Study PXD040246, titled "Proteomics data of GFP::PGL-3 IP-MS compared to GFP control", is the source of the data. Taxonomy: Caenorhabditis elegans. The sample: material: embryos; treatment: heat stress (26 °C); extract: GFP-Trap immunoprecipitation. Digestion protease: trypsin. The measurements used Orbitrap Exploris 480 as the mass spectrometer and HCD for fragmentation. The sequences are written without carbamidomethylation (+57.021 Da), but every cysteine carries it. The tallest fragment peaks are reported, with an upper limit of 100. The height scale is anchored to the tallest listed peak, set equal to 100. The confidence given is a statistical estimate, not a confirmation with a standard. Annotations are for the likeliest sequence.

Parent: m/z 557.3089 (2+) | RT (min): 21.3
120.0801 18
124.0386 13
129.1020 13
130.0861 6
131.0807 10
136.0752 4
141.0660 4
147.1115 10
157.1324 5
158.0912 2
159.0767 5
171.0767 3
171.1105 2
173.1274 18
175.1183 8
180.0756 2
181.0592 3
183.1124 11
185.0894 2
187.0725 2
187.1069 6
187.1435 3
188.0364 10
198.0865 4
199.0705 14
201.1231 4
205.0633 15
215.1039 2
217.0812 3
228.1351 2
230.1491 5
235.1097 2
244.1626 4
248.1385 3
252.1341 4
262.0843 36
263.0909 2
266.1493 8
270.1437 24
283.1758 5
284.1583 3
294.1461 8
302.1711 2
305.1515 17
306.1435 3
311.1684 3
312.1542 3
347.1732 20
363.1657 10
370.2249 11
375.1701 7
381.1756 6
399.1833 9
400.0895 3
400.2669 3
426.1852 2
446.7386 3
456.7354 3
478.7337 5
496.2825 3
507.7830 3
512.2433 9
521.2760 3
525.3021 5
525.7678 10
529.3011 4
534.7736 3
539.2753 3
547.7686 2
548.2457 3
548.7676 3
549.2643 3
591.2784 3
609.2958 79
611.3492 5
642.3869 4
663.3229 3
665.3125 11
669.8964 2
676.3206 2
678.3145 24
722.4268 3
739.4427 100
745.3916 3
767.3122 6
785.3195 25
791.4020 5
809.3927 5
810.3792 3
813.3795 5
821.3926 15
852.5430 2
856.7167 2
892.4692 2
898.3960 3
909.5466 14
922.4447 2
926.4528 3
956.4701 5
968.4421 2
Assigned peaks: 147.11 y1 +K, 244.16 y2 +P, 400.27 y3 +R, 529.30 y4 +E, 642.39 y5 +L, 739.44 y6 +P, 370.22 y6^2, 852.54 y7 +L, 909.55 y8 +G, 205.06 b2 +GM[Oxidation], 262.08 b3 +G, 375.17 b4 +L, 129.10 y1-H2O, 130.09 y1-NH3, 722.43 y6-NH3, 141.07 b2-CH4SO, 198.09 b3-CH4SO, 311.17 b4-CH4SO, 347.17 a4, 525.30 p-CH4SO^2, 496.28 internal PLER
Putative peptide: GM[Oxidation]GLPLERPK [99%]
Calculated monoisotopic mass: 1112.6012 Da | Explained intensity: 34% | Backbone bonds with an ion: 8 of 9 | From protein: Probable citrate synthase, mitochondrial (cts-1, P34575) | Protein positions: 443-452 | Protein's organism: Caenorhabditis elegans | Precursor neutral mass: 1112.603 Da